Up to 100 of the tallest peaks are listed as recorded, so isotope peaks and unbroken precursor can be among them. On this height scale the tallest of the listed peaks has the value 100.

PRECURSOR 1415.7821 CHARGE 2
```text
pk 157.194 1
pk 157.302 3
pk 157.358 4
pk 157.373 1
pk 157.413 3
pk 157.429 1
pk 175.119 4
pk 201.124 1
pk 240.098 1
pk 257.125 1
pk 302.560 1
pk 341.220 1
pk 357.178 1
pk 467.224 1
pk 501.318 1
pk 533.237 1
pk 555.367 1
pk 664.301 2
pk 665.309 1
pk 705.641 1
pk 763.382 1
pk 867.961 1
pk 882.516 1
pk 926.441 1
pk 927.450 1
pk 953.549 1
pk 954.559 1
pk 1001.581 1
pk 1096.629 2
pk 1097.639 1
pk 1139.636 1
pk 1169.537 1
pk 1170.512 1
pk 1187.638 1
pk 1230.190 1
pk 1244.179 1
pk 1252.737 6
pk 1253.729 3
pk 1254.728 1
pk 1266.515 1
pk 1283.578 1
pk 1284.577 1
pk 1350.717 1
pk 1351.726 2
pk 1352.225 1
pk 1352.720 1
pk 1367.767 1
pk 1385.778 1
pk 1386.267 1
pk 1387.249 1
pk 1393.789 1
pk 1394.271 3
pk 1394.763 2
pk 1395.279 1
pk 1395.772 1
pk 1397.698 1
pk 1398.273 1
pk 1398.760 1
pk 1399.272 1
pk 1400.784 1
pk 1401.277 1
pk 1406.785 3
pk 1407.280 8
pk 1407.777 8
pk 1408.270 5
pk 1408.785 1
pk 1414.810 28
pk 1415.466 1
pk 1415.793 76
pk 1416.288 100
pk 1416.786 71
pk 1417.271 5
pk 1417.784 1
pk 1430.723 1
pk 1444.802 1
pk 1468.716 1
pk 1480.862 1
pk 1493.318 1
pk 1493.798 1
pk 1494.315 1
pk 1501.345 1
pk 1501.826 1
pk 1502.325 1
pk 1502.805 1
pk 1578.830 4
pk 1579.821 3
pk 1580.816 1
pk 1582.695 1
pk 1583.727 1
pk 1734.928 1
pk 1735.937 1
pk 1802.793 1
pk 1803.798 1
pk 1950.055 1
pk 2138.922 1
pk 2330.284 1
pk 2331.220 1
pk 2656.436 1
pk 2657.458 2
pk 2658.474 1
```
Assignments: y1 175.119, y4 501.318, y8 882.516, y9 953.549, y11 1139.636, y12 1252.737, y13 1367.767, y14 1480.862, b5 555.367, b14 1350.717, b16 1578.830, b24 2330.284, b27 2656.436, parent-H2O++ 1406.785, parent-NH3++ 1407.280, y9 isotope 954.559, parent-NH3++ isotope 1407.777, parent-NH3++ 2nd isotope 1408.270, b16 isotope 1579.821, b16 2nd isotope 1580.816, b27 isotope 2657.458, b27 2nd isotope 2658.474
Best match: VVISRPTGPSGQGNLDISVAGPNIPTKR (probable, 90%)
Modified residues: none
Explained intensity: 13%
Bond coverage: 9 of 27
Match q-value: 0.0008
Precursor neutral mass: 2829.550 Da
Order not shown by the fragments: V1-R5, P6-N14, S18-V19, G21-I24, P25-K27

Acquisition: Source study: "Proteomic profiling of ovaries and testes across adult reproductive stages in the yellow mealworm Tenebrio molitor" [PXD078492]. Biological source: Tenebrio molitor. Gonad proteins digested to peptides; EASY-nLC 1200 with C18 trap and 15 cm analytical column, 120-min gradient, Q Exactive HF, data-dependent acquisition. Recorded for this sample: material: ovary; time: 1 days post-eclosion. The protein sample was treated with trypsin for digestion. Precursors were fragmented using HCD; instrument: Q Exactive HF.